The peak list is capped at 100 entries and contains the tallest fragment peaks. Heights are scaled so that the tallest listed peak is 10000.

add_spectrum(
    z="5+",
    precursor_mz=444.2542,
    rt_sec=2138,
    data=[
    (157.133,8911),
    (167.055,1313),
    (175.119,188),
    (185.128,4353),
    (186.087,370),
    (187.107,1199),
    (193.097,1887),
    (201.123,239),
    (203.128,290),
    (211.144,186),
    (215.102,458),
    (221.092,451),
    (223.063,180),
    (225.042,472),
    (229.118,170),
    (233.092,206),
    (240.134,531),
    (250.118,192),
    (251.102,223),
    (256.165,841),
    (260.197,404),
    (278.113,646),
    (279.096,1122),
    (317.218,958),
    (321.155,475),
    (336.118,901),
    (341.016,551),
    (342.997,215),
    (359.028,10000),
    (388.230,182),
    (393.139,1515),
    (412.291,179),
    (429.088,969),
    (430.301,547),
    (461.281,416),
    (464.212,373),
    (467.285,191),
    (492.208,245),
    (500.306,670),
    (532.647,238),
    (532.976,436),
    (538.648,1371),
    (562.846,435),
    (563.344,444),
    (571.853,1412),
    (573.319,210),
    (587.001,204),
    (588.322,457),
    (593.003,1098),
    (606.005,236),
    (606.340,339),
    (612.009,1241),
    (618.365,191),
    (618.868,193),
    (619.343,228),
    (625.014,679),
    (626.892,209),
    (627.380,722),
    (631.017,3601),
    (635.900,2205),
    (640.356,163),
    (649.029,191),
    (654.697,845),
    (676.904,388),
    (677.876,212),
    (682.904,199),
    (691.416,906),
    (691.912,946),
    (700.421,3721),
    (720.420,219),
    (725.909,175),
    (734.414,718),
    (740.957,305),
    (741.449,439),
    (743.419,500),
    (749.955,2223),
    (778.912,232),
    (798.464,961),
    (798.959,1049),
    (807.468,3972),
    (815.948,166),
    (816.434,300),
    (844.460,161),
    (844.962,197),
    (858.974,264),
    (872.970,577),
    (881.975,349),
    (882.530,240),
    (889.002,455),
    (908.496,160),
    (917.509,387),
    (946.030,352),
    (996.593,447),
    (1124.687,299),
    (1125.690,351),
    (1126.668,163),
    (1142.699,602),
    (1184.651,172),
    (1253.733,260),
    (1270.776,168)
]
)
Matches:
1. ALAAGGYDVEKNNSRIKLGLK (confidence 0.99)
Modified residues: none
Elemental formula: C97H165N29O30
Calculated mass: 2216.2277 Da
Precursor mass error: +3.1 ppm
Backbone bonds with an ion: 13 of 20
From protein: Histone H1.5 (H1-5, P16401)
Location: 68-88
Precursor neutral mass: 2216.235 Da
Residues the ladder does not order: A1-L2, N12-K17, L20-K21
Explained peaks: 157.133 a2; 185.128 b2; 186.087 internal AGG; 187.107 internal DV-CO; 193.097 internal GY-CO; 201.123 internal VE-CO; 215.102 internal DV; 221.092 internal GY; 229.118 internal VE; 251.102 internal YD-CO; 256.165 b3; 260.197 y2; 278.113 internal GGY; 279.096 internal YD; 317.218 y3; 336.118 internal GYD; 393.139 internal GGYD; 412.291 y4-H2O; 430.301 y4; 467.285 y12+++; 500.306 y13+++; 538.648 y14+++; 562.846 y10-H2O++; 563.344 y10-NH3++; 571.853 y10++; 593.003 y15+++; 612.009 y16+++; 626.892 y11-H2O++; 631.017 y17+++; 635.900 y11++; 654.697 y18+++; 691.416 y12-H2O++; 691.912 y12-NH3++; 700.421 y12++; 740.957 y13-H2O++; 741.449 y13-NH3++; 749.955 y13++; 798.464 y14-H2O++; 798.959 y14-NH3++; 807.468 y14++; 889.002 y15++; 917.509 y16++; 946.030 y17++; 1124.687 y10-H2O; 1125.690 y10-H2O 13C; 1142.699 y10

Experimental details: The sample analysed here came from Homo sapiens. Recorded for this sample: clinical group: rheumatoid arthritis; material: CD14+ monocytes; method: LC-MS/MS Q Exactive. Digestion of the proteins employed trypsin. How were the ions fragmented? By HCD.